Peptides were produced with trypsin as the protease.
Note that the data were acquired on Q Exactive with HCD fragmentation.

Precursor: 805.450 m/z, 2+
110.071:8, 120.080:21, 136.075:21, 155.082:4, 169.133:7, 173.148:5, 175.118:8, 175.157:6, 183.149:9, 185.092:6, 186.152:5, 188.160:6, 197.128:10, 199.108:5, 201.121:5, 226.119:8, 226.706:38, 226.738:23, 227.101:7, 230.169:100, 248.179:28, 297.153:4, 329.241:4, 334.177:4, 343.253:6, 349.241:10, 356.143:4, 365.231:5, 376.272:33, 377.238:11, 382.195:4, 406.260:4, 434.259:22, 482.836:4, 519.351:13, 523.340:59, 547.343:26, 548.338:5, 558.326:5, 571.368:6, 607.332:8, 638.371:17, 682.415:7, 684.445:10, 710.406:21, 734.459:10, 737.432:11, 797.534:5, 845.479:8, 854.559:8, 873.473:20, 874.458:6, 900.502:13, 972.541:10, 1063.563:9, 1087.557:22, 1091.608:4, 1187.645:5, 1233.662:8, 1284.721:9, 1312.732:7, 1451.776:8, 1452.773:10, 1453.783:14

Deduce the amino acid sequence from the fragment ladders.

With m/z 805.450 and charge 2+, the precursor has a neutral mass of 1608.885 Da.

y series | from C-terminus | start H2O + H+ (19.018):
y1 376.272: +357.254 = K(+229.16)
y2 523.340: +147.068 = F
y3 638.371: +115.031 = D
y4 737.432: +99.061 = V
y5 900.502: +163.070 = Y
y6 1063.563: +163.061 = Y
y8 1233.662: +170.099 = tentatively A + V, or G + L/I, order unknown
Gap from the last y ion to MH+: 376.23 = F with the terminal +229.16

b ions in order from the N-terminus, measured from a proton (1.007):
b1 377.238: +376.231 = F with the terminal +229.16
b2 434.259: +57.021 = G
b3 547.343: +113.084 = L/I
b4 710.406: +163.063 = Y
b5 873.473: +163.067 = Y
b6 972.541: +99.068 = V
b7 1087.557: +115.016 = D
MH+ minus water minus the last b ion: 504.33 = tentatively F + K(+229.16), order unknown

Sequence matched: (+229.16)-FGLYYVDFK(+229.16) (theoretical mass 1608.896 Da). The ladders do not distinguish L from I.

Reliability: secure, 99%
Fragment matches:
376.272,y1
523.340,y2
638.371,y3
737.432,y4
900.502,y5
1063.563,y6
1233.662,y8
377.238,b1
434.259,b2
547.343,b3
710.406,b4
873.473,b5
972.541,b6
1087.557,b7
349.241,a1
406.260,a2
519.351,a3
682.415,a4
845.479,a5
334.177,internal GLY
120.080,F immonium
136.075,Y immonium
230.169,intact tag
548.338,b3 isotope